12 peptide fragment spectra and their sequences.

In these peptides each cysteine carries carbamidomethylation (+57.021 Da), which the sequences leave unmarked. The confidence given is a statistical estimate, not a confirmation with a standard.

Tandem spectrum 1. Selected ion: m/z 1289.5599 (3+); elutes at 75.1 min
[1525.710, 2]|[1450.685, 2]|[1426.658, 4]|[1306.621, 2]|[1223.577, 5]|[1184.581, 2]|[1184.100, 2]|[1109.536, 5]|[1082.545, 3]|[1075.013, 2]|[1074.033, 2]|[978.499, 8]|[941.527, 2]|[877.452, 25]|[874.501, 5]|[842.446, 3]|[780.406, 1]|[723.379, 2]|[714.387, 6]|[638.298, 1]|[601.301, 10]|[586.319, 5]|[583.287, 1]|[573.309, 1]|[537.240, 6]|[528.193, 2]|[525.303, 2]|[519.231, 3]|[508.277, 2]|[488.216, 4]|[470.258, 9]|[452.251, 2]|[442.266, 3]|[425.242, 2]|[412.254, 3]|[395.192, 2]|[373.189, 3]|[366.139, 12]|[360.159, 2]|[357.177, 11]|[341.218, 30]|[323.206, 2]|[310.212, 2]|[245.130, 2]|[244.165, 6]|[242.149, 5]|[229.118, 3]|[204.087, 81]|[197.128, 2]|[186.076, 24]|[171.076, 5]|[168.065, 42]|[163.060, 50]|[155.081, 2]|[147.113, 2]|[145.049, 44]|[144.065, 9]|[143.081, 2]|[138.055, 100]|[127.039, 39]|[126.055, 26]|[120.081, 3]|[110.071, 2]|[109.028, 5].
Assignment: GALDLMLQVN(HexNAc2Hex8)MTPGHSSAPPK (high)
Peak assignments: imm(H) (110.07); HexNAc fragment oxonium (138.06); HexNAc fragment oxonium (144.07); y1 (147.11); internal PG (155.08); HexNAc-2H2O oxonium (168.07); HexNAc-H2O oxonium (186.08); HexNAc oxonium (204.09); internal LD (229.12); b3 (242.15); y2 (244.17); internal LM (245.13); y3-H2O (323.21); y3 (341.22); b4 (357.18); internal DLM (360.16); HexHexNAc oxonium (366.14); internal MLQ (373.19); y4 (412.25); a5 (442.27); b5-H2O (452.25); b5 (470.26); Hex2HexNAc oxonium (528.19); internal PGHSSA (537.24); a6 (573.31); b6-H2O (583.29); y6 (586.32); b6 (601.30); b7 (714.39); y7 (723.38); y8 (780.41); b8 (842.45); y9 (877.45); y10 (978.50); Y0²⁺ (1082.55); y11 (1109.54); Y1²⁺ (1184.10); y12 (1223.58)

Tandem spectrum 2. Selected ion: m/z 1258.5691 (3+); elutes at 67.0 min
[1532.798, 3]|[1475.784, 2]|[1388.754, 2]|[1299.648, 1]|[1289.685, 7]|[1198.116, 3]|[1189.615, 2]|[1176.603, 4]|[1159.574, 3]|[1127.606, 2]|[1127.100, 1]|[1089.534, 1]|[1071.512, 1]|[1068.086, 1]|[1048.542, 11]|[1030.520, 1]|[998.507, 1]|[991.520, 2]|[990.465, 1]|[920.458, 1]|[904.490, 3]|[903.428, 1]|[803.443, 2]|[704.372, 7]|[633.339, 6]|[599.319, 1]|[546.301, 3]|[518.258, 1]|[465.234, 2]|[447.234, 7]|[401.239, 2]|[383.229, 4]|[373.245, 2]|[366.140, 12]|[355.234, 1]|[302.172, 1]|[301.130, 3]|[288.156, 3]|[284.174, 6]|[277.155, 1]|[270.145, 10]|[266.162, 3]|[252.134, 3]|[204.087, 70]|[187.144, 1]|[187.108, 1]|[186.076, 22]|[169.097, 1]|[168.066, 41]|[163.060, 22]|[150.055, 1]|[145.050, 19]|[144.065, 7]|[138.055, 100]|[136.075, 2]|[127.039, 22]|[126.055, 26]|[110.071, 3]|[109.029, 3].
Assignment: VSTLYANN(HexNAc2Hex6)GSVLQGSTVASVYHK (high)
Peak assignments: imm(H) (110.07); imm(Y) (136.08); HexNAc fragment oxonium (138.06); HexNAc fragment oxonium (144.07); HexNAc-2H2O oxonium (168.07); b2-H2O (169.10); HexNAc-H2O oxonium (186.08); b2 (187.11); HexNAc oxonium (204.09); y2-H2O (266.16); b3-H2O (270.15); internal LY (277.16); y2 (284.17); b3 (288.16); internal YH (301.13); internal STL (302.17); HexHexNAc oxonium (366.14); a4 (373.25); b4-H2O (383.23); b4 (401.24); y3 (447.23); internal STLY (465.23); y4 (546.30); y5 (633.34); y6 (704.37); y7 (803.44); b9-NH3 (903.43); y8 (904.49); y9 (991.52); y10 (1048.54); y11-NH3 (1159.57); y11 (1176.60); Y0²⁺ (1198.12); y12 (1289.69); Y1²⁺ (1299.65); y13 (1388.75); y14 (1475.78); y15 (1532.80)

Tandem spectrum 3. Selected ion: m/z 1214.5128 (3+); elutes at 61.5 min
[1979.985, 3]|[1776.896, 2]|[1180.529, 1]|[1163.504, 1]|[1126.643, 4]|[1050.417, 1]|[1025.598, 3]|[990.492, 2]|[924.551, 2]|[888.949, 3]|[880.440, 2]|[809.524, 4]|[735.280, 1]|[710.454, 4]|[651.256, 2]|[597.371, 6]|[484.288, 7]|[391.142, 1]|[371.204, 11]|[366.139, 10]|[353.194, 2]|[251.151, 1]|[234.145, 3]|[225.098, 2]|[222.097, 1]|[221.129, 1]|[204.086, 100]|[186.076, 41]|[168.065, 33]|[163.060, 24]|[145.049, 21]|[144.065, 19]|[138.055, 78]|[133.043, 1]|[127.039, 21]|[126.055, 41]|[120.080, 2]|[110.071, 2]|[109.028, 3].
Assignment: FTCN(HexNAc2Hex9)QTTDVIIIHSK (high)
Peak assignments: imm(H) (110.07); imm(F) (120.08); imm(C(cam)) (133.04); HexNAc fragment oxonium (138.06); HexNAc fragment oxonium (144.07); HexNAc-2H2O oxonium (168.07); HexNAc-H2O oxonium (186.08); HexNAc oxonium (204.09); a2 (221.13); internal HS (225.10); y2 (234.15); internal IH (251.15); y3-H2O (353.19); HexHexNAc oxonium (366.14); y3 (371.20); b3-H2O (391.14); y4 (484.29); y5 (597.37); b5 (651.26); y6 (710.45); b6-NH3 (735.28); y7 (809.52); Y0²⁺ (888.95); y8 (924.55); Y1²⁺ (990.49); y9 (1025.60); b9-NH3 (1050.42); y10 (1126.64); b10-NH3 (1163.50); b10 (1180.53); Y0 (1776.90); Y1 (1979.99)

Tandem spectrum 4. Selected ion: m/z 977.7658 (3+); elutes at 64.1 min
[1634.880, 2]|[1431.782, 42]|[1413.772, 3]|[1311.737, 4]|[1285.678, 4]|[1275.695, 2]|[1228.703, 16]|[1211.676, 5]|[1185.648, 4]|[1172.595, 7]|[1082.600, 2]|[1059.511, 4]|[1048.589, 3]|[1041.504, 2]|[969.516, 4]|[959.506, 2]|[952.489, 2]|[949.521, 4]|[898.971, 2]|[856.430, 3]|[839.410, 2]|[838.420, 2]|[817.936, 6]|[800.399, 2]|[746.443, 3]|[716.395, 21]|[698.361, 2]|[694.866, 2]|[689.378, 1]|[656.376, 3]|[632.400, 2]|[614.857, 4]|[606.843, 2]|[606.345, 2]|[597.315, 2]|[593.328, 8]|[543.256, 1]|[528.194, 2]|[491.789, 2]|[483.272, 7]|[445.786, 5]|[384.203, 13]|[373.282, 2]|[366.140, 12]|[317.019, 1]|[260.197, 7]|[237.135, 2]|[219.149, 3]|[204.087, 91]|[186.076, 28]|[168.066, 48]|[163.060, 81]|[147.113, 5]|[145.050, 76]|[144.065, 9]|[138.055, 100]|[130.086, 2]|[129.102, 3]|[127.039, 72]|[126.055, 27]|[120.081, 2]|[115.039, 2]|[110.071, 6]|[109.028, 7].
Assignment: FVHVN(HexNAc2Hex8)TSAILK (high)
Peak assignments: imm(H) (110.07); imm(F) (120.08); y1-H2O (129.10); y1-NH3 (130.09); HexNAc fragment oxonium (138.06); HexNAc fragment oxonium (144.07); y1 (147.11); HexNAc-2H2O oxonium (168.07); HexNAc-H2O oxonium (186.08); HexNAc oxonium (204.09); a2 (219.15); internal VH (237.14); y2 (260.20); HexHexNAc oxonium (366.14); y3 (373.28); b3 (384.20); b4 (483.27); y9²⁺ (491.79); Hex2HexNAc oxonium (528.19); b5 (597.32); Y0²⁺ (614.86); y6 (632.40); b6 (698.36); Y1²⁺ (716.40); y7 (746.44); Y2²⁺ (817.94); b8-H2O (838.42); b8-NH3 (839.41); b8 (856.43); Y3²⁺ (898.97); b9-NH3 (952.49); b9 (969.52); b10 (1082.60); Y0 (1228.70); Y1 (1431.78)

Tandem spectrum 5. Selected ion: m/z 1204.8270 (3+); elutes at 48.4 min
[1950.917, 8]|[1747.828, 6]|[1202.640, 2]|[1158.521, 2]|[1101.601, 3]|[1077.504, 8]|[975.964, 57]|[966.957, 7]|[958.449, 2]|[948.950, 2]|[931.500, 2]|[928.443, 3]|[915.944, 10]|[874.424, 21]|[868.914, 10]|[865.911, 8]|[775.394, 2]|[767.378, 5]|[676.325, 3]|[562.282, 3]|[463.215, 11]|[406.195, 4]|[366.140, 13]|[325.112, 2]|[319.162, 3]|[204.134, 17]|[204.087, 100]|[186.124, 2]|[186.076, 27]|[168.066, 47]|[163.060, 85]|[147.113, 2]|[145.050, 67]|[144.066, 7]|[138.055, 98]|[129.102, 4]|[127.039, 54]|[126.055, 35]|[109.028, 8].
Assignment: VDGN(HexNAc2Hex9)CTGLRVNVGSDGK (high)
Peak assignments: y1-H2O (129.10); HexNAc fragment oxonium (138.06); HexNAc fragment oxonium (144.07); y1 (147.11); HexNAc-2H2O oxonium (168.07); HexNAc-H2O oxonium (186.08); y2-H2O (186.12); HexNAc oxonium (204.09); y2 (204.13); y3 (319.16); HexHexNAc oxonium (366.14); y4 (406.20); y5 (463.22); y6 (562.28); y7 (676.33); y15²⁺ (767.38); y8 (775.39); Y0²⁺ (874.42); y9 (931.50); Y1²⁺ (975.96); Y2²⁺ (1077.50); y11 (1101.60); Y3²⁺ (1158.52); y12 (1202.64); Y0 (1747.83); Y1 (1950.92)

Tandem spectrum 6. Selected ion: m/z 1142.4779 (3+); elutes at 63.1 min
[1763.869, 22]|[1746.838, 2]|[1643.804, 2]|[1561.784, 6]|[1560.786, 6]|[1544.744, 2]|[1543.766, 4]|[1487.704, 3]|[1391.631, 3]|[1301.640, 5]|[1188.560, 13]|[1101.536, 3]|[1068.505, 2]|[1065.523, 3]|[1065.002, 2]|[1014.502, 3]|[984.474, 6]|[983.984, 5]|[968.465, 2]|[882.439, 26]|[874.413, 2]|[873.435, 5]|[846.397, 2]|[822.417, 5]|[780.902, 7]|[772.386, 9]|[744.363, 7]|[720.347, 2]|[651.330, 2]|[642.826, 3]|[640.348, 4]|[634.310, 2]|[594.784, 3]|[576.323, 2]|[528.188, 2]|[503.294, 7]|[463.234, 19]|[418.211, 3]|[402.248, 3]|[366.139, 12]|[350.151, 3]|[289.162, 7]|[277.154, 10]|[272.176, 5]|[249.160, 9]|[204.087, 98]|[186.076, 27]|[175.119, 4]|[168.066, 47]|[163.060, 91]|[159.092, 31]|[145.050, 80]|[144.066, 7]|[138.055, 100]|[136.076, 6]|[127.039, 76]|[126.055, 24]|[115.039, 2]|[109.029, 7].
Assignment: LYWISSGN(HexNAc2Hex9)HTINR (high)
Peak assignments: imm(Y) (136.08); HexNAc fragment oxonium (138.06); HexNAc fragment oxonium (144.07); imm(W) (159.09); HexNAc-2H2O oxonium (168.07); y1 (175.12); HexNAc-H2O oxonium (186.08); HexNAc oxonium (204.09); a2 (249.16); b2 (277.15); y2 (289.16); internal YW (350.15); HexHexNAc oxonium (366.14); y3 (402.25); b3 (463.23); y4 (503.29); Hex2HexNAc oxonium (528.19); b4 (576.32); y11-NH3²⁺ (634.31); y5 (640.35); y11²⁺ (642.83); Y0²⁺ (780.90); Y1²⁺ (882.44); y9-NH3 (968.47); Y2²⁺ (983.98); Y3²⁺ (1065.00); Y0 (1560.79); Y0 iso1 (1561.78); Y1 (1763.87)

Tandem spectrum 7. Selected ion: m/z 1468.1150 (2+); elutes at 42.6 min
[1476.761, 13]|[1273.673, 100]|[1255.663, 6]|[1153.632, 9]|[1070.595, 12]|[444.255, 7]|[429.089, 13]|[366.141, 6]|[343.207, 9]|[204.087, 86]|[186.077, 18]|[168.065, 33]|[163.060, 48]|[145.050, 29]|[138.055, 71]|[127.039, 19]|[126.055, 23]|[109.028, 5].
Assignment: ISGVGN(HexNAc2Hex9)VTPAR (high)
Peak assignments: HexNAc fragment oxonium (138.06); HexNAc-2H2O oxonium (168.07); HexNAc-H2O oxonium (186.08); HexNAc oxonium (204.09); y3 (343.21); HexHexNAc oxonium (366.14); y4 (444.26); Y0 (1070.60); Y1 (1273.67); Y2 (1476.76)

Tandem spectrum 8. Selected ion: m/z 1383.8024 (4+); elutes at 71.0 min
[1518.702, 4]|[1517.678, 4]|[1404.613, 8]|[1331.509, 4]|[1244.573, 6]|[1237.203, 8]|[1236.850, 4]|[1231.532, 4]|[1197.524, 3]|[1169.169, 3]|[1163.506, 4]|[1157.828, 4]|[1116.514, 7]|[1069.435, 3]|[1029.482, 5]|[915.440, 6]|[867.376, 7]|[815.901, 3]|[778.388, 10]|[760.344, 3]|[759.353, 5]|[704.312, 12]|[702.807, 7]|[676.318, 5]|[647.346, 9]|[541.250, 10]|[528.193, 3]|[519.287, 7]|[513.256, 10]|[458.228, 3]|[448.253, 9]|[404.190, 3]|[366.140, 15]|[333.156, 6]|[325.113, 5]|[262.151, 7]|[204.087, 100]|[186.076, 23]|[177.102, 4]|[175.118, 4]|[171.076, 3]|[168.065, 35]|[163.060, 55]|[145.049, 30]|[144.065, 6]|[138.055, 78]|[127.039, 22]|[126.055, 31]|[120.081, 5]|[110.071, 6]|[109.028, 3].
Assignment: GFQAHYYSDFDNNTTNLLCQSNHMQASVSR plus an N-glycan of composition HexNAc2Hex10 (+2026.687 Da), site not determined (high)
Peak assignments: imm(H) (110.07); imm(F) (120.08); HexNAc fragment oxonium (138.06); HexNAc fragment oxonium (144.07); HexNAc-2H2O oxonium (168.07); y1 (175.12); a2 (177.10); HexNAc-H2O oxonium (186.08); HexNAc oxonium (204.09); y2 (262.15); b3 (333.16); HexHexNAc oxonium (366.14); b4 (404.19); y4 (448.25); y8²⁺ (458.23); a5 (513.26); y5 (519.29); Hex2HexNAc oxonium (528.19); b5 (541.25); y6 (647.35); a6 (676.32); y12²⁺ (702.81); b6 (704.31); y13²⁺ (759.35); y7 (778.39); y14²⁺ (815.90); b7 (867.38); y8 (915.44); y9 (1029.48); b9 (1069.44); y10 (1116.51); Y0³⁺ (1169.17); Y1³⁺ (1236.85); y11 (1244.57); b11 (1331.51); y12 (1404.61); y13 (1517.68)

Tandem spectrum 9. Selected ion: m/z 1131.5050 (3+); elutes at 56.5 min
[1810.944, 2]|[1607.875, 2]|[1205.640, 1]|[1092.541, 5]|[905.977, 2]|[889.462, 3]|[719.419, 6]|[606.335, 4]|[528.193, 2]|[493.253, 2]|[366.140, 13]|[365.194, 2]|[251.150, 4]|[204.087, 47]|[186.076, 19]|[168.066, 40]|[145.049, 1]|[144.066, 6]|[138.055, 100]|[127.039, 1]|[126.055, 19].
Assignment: LHNQLLPN(HexNAc4Hex6)TTTVEK (high)
Peak assignments: HexNAc fragment oxonium (138.06); HexNAc fragment oxonium (144.07); HexNAc-2H2O oxonium (168.07); HexNAc-H2O oxonium (186.08); HexNAc oxonium (204.09); b2 (251.15); b3 (365.19); HexHexNAc oxonium (366.14); b4 (493.25); Hex2HexNAc oxonium (528.19); b5 (606.34); b6 (719.42); y8 (889.46); Y1²⁺ (905.98); Y0 (1607.88); Y1 (1810.94)

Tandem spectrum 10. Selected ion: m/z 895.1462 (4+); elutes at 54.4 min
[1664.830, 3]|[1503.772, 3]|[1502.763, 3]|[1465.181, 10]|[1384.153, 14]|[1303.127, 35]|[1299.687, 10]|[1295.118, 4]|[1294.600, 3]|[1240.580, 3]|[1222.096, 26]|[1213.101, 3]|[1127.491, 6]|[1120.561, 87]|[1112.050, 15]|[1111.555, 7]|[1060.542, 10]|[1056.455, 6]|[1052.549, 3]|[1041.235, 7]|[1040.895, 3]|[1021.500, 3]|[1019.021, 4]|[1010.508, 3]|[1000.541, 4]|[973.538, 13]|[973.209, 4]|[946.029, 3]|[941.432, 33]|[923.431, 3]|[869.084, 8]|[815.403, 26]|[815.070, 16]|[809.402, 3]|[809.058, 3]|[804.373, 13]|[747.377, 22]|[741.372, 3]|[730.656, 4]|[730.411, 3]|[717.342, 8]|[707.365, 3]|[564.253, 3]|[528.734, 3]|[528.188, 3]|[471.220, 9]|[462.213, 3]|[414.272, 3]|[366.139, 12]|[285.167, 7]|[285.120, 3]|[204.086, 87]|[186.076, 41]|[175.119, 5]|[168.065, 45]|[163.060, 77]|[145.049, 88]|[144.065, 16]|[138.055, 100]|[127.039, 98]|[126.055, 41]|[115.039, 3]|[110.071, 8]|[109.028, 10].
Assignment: ARN(HexNAc2Hex7)ISGVVLADHSGSFHNR (high)
Peak assignments: imm(H) (110.07); HexNAc fragment oxonium (138.06); HexNAc fragment oxonium (144.07); HexNAc-2H2O oxonium (168.07); y1 (175.12); HexNAc-H2O oxonium (186.08); HexNAc oxonium (204.09); HexHexNAc oxonium (366.14); y8-H2O²⁺ (462.21); y8²⁺ (471.22); Hex2HexNAc oxonium (528.19); y9²⁺ (528.73); y10²⁺ (564.25); y6 (717.34); Y1³⁺ (747.38); y7 (804.37); Y2³⁺ (815.07); Y2³⁺ iso1 (815.40); Y3³⁺ (869.08); y8 (941.43); Y0²⁺ (1019.02); y9 (1056.46); Y1²⁺ (1120.56); y10 (1127.49); Y2²⁺ (1222.10); y11 (1240.58); Y3²⁺ (1303.13); Y4²⁺ (1384.15); Y5²⁺ (1465.18)

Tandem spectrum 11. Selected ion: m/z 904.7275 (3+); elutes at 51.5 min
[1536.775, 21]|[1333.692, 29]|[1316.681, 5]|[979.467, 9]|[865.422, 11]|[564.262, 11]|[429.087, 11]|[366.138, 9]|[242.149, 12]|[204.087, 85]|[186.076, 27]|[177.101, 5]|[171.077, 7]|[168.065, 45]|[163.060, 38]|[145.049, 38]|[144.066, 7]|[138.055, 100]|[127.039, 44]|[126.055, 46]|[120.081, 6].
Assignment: LGAINSTLSNESK and an N-glycan of composition HexNAc2Hex6 (+1378.476 Da), position not fixed by the fragments (high)
Peak assignments: HexNAc fragment oxonium (138.06); HexNAc fragment oxonium (144.07); HexNAc-2H2O oxonium (168.07); HexNAc-H2O oxonium (186.08); HexNAc oxonium (204.09); b3 (242.15); HexHexNAc oxonium (366.14); y5 (564.26); y8 (865.42); y9 (979.47); Y0 (1333.69); Y1 (1536.78)

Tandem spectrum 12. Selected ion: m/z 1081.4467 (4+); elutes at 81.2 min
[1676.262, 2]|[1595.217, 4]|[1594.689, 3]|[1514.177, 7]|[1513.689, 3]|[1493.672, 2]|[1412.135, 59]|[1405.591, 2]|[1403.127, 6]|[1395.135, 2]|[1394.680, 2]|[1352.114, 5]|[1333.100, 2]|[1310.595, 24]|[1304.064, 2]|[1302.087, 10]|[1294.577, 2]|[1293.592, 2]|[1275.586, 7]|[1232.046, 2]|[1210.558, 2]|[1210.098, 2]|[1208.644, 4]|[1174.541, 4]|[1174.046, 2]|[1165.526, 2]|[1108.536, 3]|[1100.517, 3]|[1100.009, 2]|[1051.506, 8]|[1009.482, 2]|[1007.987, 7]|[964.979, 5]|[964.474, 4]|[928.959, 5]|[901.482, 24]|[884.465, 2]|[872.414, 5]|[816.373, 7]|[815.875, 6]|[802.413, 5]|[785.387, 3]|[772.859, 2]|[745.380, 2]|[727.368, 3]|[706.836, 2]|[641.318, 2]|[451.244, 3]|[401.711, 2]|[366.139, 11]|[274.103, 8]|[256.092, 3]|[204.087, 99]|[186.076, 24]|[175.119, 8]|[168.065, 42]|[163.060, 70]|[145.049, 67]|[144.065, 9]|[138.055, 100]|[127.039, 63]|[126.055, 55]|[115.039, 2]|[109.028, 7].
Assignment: ASDMN(HexNAc2Hex8)SSALISMMHQDVPWGMRR (high)
Peak assignments: HexNAc fragment oxonium (138.06); HexNAc fragment oxonium (144.07); HexNAc-2H2O oxonium (168.07); y1 (175.12); HexNAc-H2O oxonium (186.08); HexNAc oxonium (204.09); b3-H2O (256.09); b3 (274.10); HexHexNAc oxonium (366.14); y6²⁺ (401.71); y7²⁺ (451.24); y10²⁺ (641.32); y11²⁺ (706.84); y6-NH3 (785.39); y6 (802.41); y13²⁺ (815.88); y13²⁺ iso1 (816.37); y14²⁺ (872.41); y7 (901.48); y15²⁺ (928.96); y16²⁺ (964.47); y16²⁺ iso1 (964.98); y17²⁺ (1007.99); y18²⁺ (1051.51); y19-NH3²⁺ (1100.01); y19-NH3²⁺ iso1 (1100.52); y19²⁺ (1108.54); y20-NH3²⁺ (1165.53); y20²⁺ (1174.05); y20²⁺ iso1 (1174.54); Y0²⁺ (1310.60); Y1²⁺ (1412.14); Y3²⁺ (1594.69)

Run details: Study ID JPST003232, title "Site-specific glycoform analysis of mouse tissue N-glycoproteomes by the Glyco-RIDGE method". Origin (species): Mus musculus. The study maps site-specific N-glycoforms across six mouse tissues (kidney, liver, pancreas, spleen, stomach, testis) to compare glycan heterogeneity between tissues. It uses an MS1-based glycopeptide detection method (Glyco-RIDGE). Glycopeptides were desialylated and some were fractionated on reversed-phase (ODS) before LC-MS. Sample conditions: material: pancreas. The digestion used trypsin. Analysis was carried out on LTQ Orbitrap Velos.